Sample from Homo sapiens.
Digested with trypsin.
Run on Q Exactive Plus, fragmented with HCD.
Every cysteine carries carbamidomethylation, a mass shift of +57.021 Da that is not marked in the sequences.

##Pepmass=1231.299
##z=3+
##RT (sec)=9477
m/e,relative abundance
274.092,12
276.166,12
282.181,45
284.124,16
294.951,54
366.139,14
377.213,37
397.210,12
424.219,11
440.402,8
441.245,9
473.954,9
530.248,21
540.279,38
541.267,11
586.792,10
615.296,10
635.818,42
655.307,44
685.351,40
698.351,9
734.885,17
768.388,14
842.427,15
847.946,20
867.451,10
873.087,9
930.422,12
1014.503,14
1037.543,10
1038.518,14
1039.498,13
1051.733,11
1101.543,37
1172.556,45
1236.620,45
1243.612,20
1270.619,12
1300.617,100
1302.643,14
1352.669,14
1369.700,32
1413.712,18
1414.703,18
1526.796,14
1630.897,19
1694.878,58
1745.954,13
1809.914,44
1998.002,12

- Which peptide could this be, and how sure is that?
  QQALSSVQDVDVVVSDLVDPALLGAASM(ox)VLDYTTR (99%)

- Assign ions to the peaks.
  y2 = 276.166, internal PAL = 282.181, internal DPA = 284.124, y3 = 377.213, internal DPAL = 397.210, b4-NH3 = 424.219, b4 = 441.245, y4 = 540.279, y10++ = 586.792, y5 = 655.307, y13-H2O++ = 698.351, y6 = 768.388, b8 = 842.427, y16++ = 847.946, y7 = 867.451, y8 = 1014.503, b10-H2O = 1038.518, b10-NH3 = 1039.498, y9 = 1101.543, y10 = 1172.556, y12-CH4SO = 1236.620, y11 = 1243.612, b12 = 1270.619, y12 = 1300.617, b13-NH3 = 1352.669, b13 = 1369.700, y13 = 1413.712, y13 13C = 1414.703, y14 = 1526.796, y16 = 1694.878, y17 = 1809.914, b19 = 1998.002

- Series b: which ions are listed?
  b4, b8, b12, b13 and b19.

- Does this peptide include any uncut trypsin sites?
  It has none.

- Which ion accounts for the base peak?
  m/z: 1300.617 | Ion: y12 | Description: the last 12 residues (GAASMVLDYTTR), charge 1+

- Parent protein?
  Bifunctional UDP-N-acetylglucosamine 2-epimerase/N-acetylmannosamine kinase (GNE, Q9Y223), residues 685 to 719.